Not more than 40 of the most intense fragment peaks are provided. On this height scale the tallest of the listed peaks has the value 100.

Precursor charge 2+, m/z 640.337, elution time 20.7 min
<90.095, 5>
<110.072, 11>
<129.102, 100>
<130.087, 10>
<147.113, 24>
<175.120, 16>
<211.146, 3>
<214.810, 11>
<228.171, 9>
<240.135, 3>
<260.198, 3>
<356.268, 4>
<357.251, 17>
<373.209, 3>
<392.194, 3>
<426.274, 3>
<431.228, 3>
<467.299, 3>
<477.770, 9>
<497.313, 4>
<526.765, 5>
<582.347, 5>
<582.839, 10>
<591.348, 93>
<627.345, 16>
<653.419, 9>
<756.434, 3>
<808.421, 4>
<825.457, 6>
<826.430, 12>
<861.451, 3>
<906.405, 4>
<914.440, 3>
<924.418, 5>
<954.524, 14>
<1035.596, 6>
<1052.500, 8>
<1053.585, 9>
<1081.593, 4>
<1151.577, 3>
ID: KVKEEAAS(ph)PLK
Est. probability: 99%
Chemical formula: C53H95N14O20P | Monoisotopic mass: 1278.6585 Da | Share of listed intensity explained: 77% | Cleavages seen: 7 of 10 | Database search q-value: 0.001 | Protein match: Arginine-glutamic acid dipeptide repeats protein (Rere, Q80TZ9) | Residues: 635-645 | Protein's organism: Mus musculus | Precursor neutral mass: 1278.659 Da | Residues whose order the peaks leave open: E4-A7
Explained peaks:
m/z 147.113: y1 +K
m/z 260.198: y2 +L
m/z 357.251: y3 +P
m/z 924.418: y8
m/z 1052.500: y9 +K
m/z 526.765: y9²⁺
m/z 1151.577: y10 +V
m/z 228.171: b2 +KV
m/z 356.268: b3 +K
m/z 756.434: b7
m/z 129.102: y1-H2O
m/z 130.087: y1-NH3
m/z 426.274: y4-H3PO4
m/z 497.313: y5-H3PO4
m/z 826.430: y8-H3PO4
m/z 954.524: y9-H3PO4
m/z 477.770: y9-H3PO4²⁺
m/z 1053.585: y10-H3PO4
m/z 211.146: b2-NH3
m/z 467.299: b4-H2O
m/z 825.457: b8-H3PO4
m/z 906.405: b8-NH3
m/z 1035.596: b10-H3PO4
m/z 591.348: parent-H3PO4²⁺

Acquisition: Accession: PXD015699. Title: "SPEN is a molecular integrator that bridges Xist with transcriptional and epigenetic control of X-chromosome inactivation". Species of origin: Mus musculus. Enzymatic digestion was performed using trypsin. Peptides were fragmented with HCD and the spectra were recorded on Q Exactive HF-X.